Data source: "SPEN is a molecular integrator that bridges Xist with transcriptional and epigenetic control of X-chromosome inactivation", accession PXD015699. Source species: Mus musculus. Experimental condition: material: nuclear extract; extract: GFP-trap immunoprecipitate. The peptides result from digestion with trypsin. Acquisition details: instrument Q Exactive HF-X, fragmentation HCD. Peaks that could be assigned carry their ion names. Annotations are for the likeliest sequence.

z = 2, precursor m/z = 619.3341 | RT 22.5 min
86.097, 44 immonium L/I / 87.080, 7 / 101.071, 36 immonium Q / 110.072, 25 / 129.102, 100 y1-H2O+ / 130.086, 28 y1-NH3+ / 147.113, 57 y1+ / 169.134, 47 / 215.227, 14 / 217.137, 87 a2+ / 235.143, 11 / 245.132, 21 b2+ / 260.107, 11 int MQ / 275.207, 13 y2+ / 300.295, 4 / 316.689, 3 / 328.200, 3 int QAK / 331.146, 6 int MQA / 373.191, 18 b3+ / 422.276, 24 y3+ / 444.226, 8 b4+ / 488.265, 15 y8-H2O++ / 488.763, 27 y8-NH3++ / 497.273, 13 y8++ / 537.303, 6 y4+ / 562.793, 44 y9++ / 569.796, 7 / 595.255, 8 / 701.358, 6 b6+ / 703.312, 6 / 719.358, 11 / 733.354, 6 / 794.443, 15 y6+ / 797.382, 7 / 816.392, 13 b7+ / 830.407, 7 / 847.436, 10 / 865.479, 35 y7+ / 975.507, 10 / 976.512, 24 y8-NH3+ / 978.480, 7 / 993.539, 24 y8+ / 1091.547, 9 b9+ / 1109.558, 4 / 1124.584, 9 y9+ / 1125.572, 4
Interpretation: IMQAKEDFKK, 0.99
Calculated mass: 1236.6536 Da; Backbone bonds with an ion: 8 of 9; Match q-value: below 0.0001; Source protein: Transcription elongation regulator 1 (Tcerg1, Q8CGF7); Protein positions: 727-736; Neutral mass: 1236.654 Da